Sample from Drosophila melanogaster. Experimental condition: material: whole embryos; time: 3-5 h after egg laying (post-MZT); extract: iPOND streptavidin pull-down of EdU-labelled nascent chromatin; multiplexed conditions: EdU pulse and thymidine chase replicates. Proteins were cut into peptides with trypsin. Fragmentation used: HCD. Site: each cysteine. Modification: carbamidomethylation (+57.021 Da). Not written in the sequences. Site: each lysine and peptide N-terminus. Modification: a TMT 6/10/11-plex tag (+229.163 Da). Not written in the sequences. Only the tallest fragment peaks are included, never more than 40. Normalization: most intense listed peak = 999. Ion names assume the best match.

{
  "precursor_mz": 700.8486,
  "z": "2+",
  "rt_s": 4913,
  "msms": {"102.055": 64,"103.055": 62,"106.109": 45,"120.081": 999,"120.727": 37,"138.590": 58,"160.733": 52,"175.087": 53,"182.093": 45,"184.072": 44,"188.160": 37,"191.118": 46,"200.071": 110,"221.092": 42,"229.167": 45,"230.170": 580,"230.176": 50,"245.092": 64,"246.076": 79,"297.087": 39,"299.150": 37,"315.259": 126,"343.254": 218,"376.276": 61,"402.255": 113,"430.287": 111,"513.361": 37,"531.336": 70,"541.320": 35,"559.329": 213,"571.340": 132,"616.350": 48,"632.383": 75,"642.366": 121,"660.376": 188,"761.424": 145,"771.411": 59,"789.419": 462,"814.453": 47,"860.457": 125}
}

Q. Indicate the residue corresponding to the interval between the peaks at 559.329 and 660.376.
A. The residue mass of threonine (T) is 101.048, which matches the gap of 101.047.

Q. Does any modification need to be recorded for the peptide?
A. No, nothing to report.

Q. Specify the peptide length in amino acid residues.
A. The peptide has 10 residues.

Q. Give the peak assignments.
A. 343.254 = b1, 430.287 = b2, 559.329 = b3, 660.376 = b4, 789.419 = b5, 860.457 = b6, 541.320 = b3-H2O, 642.366 = b4-H2O, 771.411 = b5-H2O, 315.259 = a1, 531.336 = a3, 632.383 = a4, 761.424 = a5, 102.055 = immonium E, 120.081 = immonium F, 230.170 = cleaved tag

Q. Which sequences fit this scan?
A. ISETEAFNNF [0.99]